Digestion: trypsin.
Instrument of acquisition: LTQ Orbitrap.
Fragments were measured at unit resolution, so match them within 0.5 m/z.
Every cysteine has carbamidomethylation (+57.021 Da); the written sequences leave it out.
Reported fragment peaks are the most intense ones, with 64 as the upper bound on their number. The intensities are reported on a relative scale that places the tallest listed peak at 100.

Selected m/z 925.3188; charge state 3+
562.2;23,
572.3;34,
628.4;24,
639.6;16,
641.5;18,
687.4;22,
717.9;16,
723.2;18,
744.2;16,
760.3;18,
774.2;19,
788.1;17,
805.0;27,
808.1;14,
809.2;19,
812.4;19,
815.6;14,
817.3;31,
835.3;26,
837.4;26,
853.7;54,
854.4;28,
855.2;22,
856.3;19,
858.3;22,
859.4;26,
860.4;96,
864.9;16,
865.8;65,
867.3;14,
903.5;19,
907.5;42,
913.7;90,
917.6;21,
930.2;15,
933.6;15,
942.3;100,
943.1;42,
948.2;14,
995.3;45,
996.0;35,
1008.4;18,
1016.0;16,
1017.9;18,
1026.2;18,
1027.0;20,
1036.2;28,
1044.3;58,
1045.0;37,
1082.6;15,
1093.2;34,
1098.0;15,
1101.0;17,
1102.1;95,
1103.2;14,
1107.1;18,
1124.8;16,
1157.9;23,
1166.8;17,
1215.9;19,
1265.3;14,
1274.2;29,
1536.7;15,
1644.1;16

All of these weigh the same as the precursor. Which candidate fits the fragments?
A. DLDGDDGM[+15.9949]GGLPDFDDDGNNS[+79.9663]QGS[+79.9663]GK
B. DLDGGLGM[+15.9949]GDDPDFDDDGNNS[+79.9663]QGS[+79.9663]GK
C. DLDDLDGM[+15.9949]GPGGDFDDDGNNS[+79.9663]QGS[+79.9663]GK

C, namely DLDDLDGM[+15.9949]GPGGDFDDDGNNS[+79.9663]QGS[+79.9663]GK. Matching b and y ions: 13 for A, 11 for B and 19 for C.

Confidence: 0.99
Assigned peaks:
y10++: 562.2
b7: 744.2
y14++: 808.1
b16-H2O++: 817.3
y16++: 865.8
y17++: 913.7
b9-H2O: 930.2
y18++: 942.3
b9: 948.2
y20-H3PO4++: 995.3
y19++: 1016.0
b20++: 1026.2
y20++: 1044.3
b11 or y21++: 1102.1
b22-H3PO4++: 1124.8
y23-H3PO4++: 1166.8
y23++: 1215.9
b25-H3PO4++: 1265.3
b13: 1274.2